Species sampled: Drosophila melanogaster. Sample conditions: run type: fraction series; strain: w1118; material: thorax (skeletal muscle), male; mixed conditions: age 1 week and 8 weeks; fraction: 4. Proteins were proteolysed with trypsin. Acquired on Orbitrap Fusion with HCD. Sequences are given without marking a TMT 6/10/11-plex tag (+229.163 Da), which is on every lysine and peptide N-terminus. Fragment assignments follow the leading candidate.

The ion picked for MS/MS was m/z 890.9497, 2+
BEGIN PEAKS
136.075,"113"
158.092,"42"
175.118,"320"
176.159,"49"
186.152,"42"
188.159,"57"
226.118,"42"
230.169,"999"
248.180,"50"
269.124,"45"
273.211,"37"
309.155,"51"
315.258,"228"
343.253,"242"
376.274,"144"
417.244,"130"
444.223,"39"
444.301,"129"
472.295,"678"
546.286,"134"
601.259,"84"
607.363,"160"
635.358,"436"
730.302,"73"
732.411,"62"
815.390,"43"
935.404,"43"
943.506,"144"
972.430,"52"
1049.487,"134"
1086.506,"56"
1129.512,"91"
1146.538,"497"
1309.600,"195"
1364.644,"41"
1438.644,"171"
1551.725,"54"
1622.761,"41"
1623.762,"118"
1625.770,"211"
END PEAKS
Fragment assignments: y1 at 175.118, y3 at 417.244, y4 at 546.286, y8 at 1049.487, y9 at 1146.538, y10 at 1309.600, y11 at 1438.644, b1 at 343.253, b2 at 472.295, b3 at 635.358, b4 at 732.411, b6 at 943.506, b9 at 1364.644, y1-NH3 at 158.092, y7-NH3 at 935.404, y9-NH3 at 1129.512, a1 at 315.258, a2 at 444.301, a3 at 607.363, internal-PPN at 309.155, internal-PPNYE at 601.259, internal-PPNYEE at 730.302, imm(Y) at 136.075, whole tag at 230.169
Ranking:
- IEYPPNYEELER [confident, 99%]
Modifications: only the fixed ones
Explained intensity: 83%
Neutral mass: 1779.885 Da